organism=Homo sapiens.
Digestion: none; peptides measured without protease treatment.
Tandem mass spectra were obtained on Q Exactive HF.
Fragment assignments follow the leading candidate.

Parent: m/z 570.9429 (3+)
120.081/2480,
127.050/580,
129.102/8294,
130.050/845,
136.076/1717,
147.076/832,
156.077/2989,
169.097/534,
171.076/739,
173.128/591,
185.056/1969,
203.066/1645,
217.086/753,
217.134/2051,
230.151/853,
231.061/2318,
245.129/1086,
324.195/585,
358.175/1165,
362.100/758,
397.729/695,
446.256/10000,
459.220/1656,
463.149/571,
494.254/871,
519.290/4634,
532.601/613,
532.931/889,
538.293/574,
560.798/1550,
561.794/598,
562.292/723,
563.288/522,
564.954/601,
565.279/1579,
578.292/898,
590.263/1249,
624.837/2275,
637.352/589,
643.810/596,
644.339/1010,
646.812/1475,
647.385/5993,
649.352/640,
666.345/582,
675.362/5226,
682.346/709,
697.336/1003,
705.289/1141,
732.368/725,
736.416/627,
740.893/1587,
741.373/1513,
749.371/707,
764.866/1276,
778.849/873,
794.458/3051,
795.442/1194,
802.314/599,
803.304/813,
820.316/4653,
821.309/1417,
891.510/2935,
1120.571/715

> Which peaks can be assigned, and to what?
519.29 y5, 647.39 y6, 324.20 y6^2, 794.46 y7, 397.73 y7^2, 891.51 y8, 446.26 y8^2, 1120.57 y10, 560.80 y10^2, 624.84 y11^2, 675.36 y12^2, 740.89 y13^2, 532.60 y14^3, 231.06 b2, 362.10 b3, 463.15 b4, 705.29 b6, 820.32 b7, 732.37 y13-NH3^2, 802.31 b7-H2O, 203.07 a2, 217.13 internal PF-CO, 230.15 internal TK, 245.13 internal PF, 358.18 internal KND, 459.22 internal TKND, 120.08 imm(F), 532.93 y14^3 iso1

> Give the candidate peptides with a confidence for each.
DDMTKNDPFKARVSS, probability 99%